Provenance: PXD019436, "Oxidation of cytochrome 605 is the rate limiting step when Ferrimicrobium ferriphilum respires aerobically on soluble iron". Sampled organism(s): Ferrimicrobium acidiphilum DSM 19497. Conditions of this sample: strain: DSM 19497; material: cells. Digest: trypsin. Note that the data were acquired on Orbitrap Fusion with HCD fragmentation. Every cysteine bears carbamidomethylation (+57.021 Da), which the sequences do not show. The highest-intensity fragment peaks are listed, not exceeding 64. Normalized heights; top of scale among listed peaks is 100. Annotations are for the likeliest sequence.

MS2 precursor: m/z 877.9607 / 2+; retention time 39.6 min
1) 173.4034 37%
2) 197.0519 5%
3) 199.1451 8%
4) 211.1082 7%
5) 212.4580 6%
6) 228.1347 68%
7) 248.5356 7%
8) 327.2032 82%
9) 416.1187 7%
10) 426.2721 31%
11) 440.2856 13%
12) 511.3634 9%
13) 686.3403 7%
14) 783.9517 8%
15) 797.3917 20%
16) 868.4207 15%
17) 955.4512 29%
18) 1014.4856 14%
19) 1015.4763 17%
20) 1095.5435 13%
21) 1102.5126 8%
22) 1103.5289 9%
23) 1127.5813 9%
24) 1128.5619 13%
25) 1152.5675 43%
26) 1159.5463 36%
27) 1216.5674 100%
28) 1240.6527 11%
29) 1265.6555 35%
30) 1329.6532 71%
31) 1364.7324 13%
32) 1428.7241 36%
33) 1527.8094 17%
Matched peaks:
ion	m/z
internal VV	199.1451
b(2)-17	211.1082
b(2)	228.1347
b(3)	327.2032
b(4)	426.2721
internal QVVL	440.2856
y(7)	797.3917
y(8)	868.4207
y(9)	955.4512
y(11)-64	1095.5435
y(12)-64	1152.5675
y(11)	1159.5463
y(12)	1216.5674
y(13)-64	1265.6555
y(13)	1329.6532
y(14)-64	1364.7324
y(14)	1428.7241
Matches:
- VQVVLGGFSAGM[+15.9949]FDAIK [high, 99%]
Modifications: oxidation on M12 | Calculated mass: 1753.9073 Da | Error: -0.3 ppm | Bond coverage: 8 of 16 | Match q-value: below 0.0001 | Protein: NMT1/THI5 like protein (FEAC_16880, A0A0D8FTJ8) | Position in protein: 92-108 | Stretches of unproven order: V1-Q2, G7-F8, G11-K17